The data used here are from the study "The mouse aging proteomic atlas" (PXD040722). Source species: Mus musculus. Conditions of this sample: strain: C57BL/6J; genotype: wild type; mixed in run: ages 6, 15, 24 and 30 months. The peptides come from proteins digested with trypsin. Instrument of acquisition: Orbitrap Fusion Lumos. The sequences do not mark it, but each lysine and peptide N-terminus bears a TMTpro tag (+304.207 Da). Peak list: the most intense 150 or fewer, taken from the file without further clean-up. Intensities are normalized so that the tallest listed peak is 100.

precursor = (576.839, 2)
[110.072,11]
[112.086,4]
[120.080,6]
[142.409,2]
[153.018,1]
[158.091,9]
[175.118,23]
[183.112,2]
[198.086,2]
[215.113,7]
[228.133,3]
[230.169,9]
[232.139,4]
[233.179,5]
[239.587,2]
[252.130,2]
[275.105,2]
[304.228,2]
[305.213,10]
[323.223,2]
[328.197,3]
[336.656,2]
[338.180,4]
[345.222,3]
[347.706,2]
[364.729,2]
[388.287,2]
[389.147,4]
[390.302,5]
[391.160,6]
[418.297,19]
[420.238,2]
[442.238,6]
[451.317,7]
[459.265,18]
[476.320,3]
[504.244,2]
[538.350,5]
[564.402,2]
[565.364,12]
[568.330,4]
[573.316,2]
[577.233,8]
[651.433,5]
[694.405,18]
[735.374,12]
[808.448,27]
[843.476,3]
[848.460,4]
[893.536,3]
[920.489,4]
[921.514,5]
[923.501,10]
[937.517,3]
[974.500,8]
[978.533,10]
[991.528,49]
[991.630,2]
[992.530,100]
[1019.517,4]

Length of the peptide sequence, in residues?
Its length is 7 residues.

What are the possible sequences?
LFENIGR, confident

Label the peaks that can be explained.
808.448 is b4 | 175.118 is y1 | 418.297 is b1 | 459.265 is y4 | 694.405 is b3 | 565.364 is b2 | 735.374 is y6 | 305.213 is intact tag | 158.091 is y1-NH3 | 215.113 is y2-NH3 | 442.238 is y4-NH3 | 391.160 is int. FEN | 120.080 is immonium F | 390.302 is a1 | 232.139 is y2 | 112.086 is immonium R-NH3 | 345.222 is y3 | 328.197 is y3-NH3 | 504.244 is int. FENI

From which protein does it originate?
Serine/threonine-protein kinase STK11 (Stk11, Q9WTK7), residues 263 to 269 (shared; other genes: 1).

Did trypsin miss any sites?
There are none.